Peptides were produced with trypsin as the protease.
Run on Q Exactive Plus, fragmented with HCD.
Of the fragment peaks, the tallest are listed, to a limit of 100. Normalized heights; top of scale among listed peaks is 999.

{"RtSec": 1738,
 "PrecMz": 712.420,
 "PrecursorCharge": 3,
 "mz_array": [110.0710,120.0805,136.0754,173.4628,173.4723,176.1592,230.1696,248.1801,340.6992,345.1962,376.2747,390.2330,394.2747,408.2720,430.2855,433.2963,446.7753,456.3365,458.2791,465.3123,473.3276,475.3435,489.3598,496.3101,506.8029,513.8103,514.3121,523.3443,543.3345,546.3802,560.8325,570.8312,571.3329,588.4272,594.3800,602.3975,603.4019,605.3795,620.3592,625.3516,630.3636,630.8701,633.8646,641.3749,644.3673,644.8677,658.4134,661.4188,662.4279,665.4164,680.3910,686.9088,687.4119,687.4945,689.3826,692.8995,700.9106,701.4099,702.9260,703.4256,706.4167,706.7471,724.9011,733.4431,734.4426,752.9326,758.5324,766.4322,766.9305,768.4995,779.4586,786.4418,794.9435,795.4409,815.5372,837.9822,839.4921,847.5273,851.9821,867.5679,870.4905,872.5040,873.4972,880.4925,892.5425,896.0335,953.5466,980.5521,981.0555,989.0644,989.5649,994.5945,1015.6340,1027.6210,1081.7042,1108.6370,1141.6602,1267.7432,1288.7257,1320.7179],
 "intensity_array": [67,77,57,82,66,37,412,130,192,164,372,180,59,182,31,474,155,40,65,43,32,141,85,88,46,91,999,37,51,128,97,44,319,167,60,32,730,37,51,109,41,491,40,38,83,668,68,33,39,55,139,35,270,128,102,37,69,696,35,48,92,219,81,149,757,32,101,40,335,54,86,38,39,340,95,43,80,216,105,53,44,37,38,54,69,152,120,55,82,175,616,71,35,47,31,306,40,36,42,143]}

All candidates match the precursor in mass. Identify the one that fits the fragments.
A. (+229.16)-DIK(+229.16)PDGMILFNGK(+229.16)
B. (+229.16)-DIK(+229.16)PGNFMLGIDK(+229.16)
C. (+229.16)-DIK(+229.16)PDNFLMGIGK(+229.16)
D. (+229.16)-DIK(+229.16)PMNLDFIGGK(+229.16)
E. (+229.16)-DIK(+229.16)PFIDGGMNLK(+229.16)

The answer is (+229.16)-DIK(+229.16)PDNFLMGIGK(+229.16), option C. The matched b and y ions number 14 for A, 11 for B, 26 for C, 13 for D and 14 for E.

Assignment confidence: high
Assigned peaks:
120.0805	immonium F
230.1696	tag ion
345.1962	b1
376.2747	y1
408.2720	b3²⁺
430.2855	a2
433.2963	y2
458.2791	b2
514.3121	b5²⁺
546.3802	y3
571.3329	b6²⁺
603.4019	y4
644.8677	b7²⁺
692.8995	b8-NH3²⁺
701.4099	b8²⁺
706.4167	prec-H2O³⁺
706.7471	prec-NH3³⁺
734.4426	y5
766.9305	b9²⁺
786.4418	b10-H2O²⁺
795.4409	b10²⁺
815.5372	b3
839.4921	y11²⁺
847.5273	y6
851.9821	b11²⁺
880.4925	b12²⁺
896.0335	y12²⁺
994.5945	y7
1027.6210	b5
1108.6370	y8
1141.6602	b6
1288.7257	b7
1320.7179	y10